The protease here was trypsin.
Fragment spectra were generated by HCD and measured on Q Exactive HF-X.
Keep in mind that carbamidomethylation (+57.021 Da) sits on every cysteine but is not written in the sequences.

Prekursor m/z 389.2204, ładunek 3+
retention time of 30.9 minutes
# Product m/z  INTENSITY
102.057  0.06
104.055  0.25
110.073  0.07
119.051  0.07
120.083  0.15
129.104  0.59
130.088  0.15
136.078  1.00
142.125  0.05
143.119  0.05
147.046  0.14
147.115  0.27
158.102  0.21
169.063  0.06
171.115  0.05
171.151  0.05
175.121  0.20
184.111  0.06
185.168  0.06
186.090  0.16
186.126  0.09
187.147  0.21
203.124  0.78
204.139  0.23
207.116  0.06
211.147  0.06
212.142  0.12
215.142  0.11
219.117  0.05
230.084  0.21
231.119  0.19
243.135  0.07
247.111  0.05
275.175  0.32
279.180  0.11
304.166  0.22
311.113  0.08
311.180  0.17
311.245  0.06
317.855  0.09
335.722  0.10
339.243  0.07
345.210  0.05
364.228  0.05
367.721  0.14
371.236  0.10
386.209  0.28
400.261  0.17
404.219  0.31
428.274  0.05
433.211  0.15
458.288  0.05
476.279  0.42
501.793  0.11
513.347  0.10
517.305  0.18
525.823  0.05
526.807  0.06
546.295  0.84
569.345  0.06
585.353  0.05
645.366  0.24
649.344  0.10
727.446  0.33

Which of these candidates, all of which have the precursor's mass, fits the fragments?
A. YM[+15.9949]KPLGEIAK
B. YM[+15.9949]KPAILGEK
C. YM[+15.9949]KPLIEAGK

The answer is C. Matched b and y fragment ions: 7 for A, 5 for B and 9 for C.

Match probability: 99%
Peak annotations:
102.057: immonium E
104.055: immonium M
129.104: y1-H2O
130.088: y1-NH3
136.078: immonium Y
147.115: y1
186.126: y2-H2O
204.139: y2
247.111: b2-CH4SO
275.175: y3
311.113: b2
339.243: int KPL
364.228: y7++
386.209: y4-H2O
404.219: y4
428.274: y8++
501.793: y9++
517.305: y5
649.344: b5
727.446: y7